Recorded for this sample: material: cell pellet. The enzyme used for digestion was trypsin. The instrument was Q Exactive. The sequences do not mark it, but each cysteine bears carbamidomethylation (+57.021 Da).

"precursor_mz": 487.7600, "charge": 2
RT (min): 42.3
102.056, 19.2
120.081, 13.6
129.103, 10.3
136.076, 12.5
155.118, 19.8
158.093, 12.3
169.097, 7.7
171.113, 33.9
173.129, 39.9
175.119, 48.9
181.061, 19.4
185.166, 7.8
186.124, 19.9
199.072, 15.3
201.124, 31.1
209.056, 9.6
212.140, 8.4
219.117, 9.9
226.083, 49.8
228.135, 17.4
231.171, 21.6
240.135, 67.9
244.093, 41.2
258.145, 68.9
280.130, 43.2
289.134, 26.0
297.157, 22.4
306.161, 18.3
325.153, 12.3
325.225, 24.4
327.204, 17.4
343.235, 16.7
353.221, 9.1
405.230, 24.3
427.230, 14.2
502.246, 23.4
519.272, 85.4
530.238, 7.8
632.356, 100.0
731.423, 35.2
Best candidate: ENVLNVMR
ID confidence: 99%
Chemical formula: C40H71N13O13S
Bonds covered: 6 of 7
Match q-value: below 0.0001
Protein match: Uncharacterized protein (FUT82_16415, A0A0B7GZK3)
Residues the ladder does not order: E1-N2
Labelled peaks: 102.056 [a(1)]; 158.093 [y(1)-NH3]; 175.119 [y(1)]; 226.083 [b(2)-H2O]; 228.135 [internal LN]; 244.093 [b(2)]; 289.134 [y(2)-NH3]; 306.161 [y(2)]; 325.153 [b(3)-H2O]; 327.204 [internal NVL]; 405.230 [y(3)]; 502.246 [y(4)-NH3]; 519.272 [y(4)]; 632.356 [y(5)]; 731.423 [y(6)]